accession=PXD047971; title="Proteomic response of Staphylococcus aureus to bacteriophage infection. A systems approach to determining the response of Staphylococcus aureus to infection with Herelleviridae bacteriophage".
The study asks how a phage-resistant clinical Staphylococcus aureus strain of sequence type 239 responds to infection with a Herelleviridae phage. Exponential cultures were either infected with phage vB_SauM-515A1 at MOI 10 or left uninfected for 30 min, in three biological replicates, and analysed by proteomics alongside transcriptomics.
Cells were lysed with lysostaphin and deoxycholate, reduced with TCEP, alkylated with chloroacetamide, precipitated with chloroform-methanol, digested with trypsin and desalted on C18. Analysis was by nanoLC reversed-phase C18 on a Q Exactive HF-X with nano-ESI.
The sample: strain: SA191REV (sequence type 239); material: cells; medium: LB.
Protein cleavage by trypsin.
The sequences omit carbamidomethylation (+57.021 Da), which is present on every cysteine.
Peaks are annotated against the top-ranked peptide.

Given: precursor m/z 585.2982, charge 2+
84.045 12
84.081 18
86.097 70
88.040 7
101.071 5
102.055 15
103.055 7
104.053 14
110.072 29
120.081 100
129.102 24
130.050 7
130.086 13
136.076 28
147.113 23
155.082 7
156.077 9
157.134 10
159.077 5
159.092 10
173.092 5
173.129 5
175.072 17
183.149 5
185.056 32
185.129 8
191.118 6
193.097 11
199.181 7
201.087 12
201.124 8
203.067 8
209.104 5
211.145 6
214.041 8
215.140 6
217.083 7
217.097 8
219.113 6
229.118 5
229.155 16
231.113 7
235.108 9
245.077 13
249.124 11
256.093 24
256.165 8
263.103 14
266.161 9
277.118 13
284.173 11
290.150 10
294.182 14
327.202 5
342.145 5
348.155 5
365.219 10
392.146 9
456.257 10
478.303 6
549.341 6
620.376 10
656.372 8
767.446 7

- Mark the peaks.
  y1 at 147.113, y2 at 294.182, y3 at 365.219, y4 at 478.303, y5 at 549.341, y6 at 620.376, y7 at 767.446, b2 at 203.067, y1-H2O at 129.102, y1-NH3 at 130.086, b2-H2O at 185.056, b3-H2O at 256.093, a1 at 88.040, a2 at 175.072, internal-AL-CO at 157.134, internal-SA at 159.077, internal-AE-CO at 173.092, internal-AL at 185.129, internal-FA-CO at 191.118, internal-AE at 201.087, internal-FA at 219.113, internal-EF-CO at 249.124, internal-AAL at 256.165, internal-EF at 277.118, internal-FAA at 290.150, internal-AALA at 327.202, internal-AEF at 348.155, imm E-H2O at 84.045, imm K-NH3 at 84.081, imm L/I at 86.097, imm E at 102.055, imm F at 120.081

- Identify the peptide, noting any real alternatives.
  DSAEFAALAFK, 99%

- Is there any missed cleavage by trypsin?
  No missed cleavages.

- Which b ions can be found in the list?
  b2.